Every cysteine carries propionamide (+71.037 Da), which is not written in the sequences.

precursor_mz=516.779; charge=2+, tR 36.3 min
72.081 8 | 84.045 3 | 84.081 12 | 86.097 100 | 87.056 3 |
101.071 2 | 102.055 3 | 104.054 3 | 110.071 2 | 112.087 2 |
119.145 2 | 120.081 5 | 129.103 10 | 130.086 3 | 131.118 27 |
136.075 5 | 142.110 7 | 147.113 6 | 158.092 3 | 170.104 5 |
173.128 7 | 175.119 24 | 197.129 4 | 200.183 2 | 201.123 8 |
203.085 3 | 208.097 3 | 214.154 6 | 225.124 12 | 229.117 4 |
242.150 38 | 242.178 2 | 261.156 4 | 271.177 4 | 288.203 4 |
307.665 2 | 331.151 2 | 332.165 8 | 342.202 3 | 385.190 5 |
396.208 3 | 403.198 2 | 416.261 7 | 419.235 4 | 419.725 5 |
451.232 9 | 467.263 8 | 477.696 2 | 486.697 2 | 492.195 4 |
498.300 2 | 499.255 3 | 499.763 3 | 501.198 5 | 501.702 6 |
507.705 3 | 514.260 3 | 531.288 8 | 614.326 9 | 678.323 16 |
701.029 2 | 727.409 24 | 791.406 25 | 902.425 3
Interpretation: LQIM(+15.99)DQLR
Assignment confidence: secure
Close rivals: n/a
Modified residues: oxidation on M4
Calculated mass: 1031.5434 Da
Share of listed intensity explained: 59%
Backbone bonds with an ion: 6 of 7
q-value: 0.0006
Taxon: Bos taurus
Observed mass: 1031.543 Da
Residues the ladder does not order: L1-Q2
Explained peaks:
72.081 8 <unknown> | 84.045 3 <immonium Q-NH3> | 84.081 12 <unknown> | 86.097 100 <immonium L/I> | 87.056 3 <unknown> |
101.071 2 <immonium Q> | 102.055 3 <unknown> | 104.054 3 <immonium M> | 110.071 2 <unknown> | 112.087 2 <immonium R-NH3> |
119.145 2 <unknown> | 120.081 5 <unknown> | 129.103 10 <unknown> | 130.086 3 <unknown> | 131.118 27 <unknown> |
136.075 5 <unknown> | 142.110 7 <unknown> | 147.113 6 <unknown> | 158.092 3 <y1-NH3> | 170.104 5 <unknown> |
173.128 7 <unknown> | 175.119 24 <y1> | 197.129 4 <unknown> | 200.183 2 <unknown> | 201.123 8 <unknown> |
203.085 3 <unknown> | 208.097 3 <unknown> | 214.154 6 <a2> | 225.124 12 <b2-NH3> | 229.117 4 <unknown> |
242.150 38 <b2> | 242.178 2 <unknown> | 261.156 4 <unknown> | 271.177 4 <y2-NH3> | 288.203 4 <y2> |
307.665 2 <unknown> | 331.151 2 <y5-NH3 2+> | 332.165 8 <unknown> | 342.202 3 <unknown> | 385.190 5 <unknown> |
396.208 3 <y6 2+> | 403.198 2 <unknown> | 416.261 7 <y3> | 419.235 4 <unknown> | 419.725 5 <unknown> |
451.232 9 <y7-H2O 2+> | 467.263 8 <unknown> | 477.696 2 <unknown> | 486.697 2 <unknown> | 492.195 4 <unknown> |
498.300 2 <unknown> | 499.255 3 <unknown> | 499.763 3 <unknown> | 501.198 5 <unknown> | 501.702 6 <unknown> |
507.705 3 <unknown> | 514.260 3 <y4-NH3> | 531.288 8 <y4> | 614.326 9 <y5-CH4SO> | 678.323 16 <y5> |
701.029 2 <unknown> | 727.409 24 <y6-CH4SO> | 791.406 25 <y6> | 902.425 3 <unknown>

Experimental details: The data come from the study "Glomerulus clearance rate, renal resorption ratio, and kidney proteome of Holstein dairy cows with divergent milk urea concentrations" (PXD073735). The biological source of the sample is Bos taurus. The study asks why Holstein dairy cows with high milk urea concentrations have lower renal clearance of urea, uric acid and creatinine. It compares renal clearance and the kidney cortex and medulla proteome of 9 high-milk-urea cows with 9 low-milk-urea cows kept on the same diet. The sample: strain: German Holstein; material: kidney cortex and medulla; medium: total mixed ration, 15% crude protein. Protease for the digest: trypsin. Source instrument: Q Exactive HF.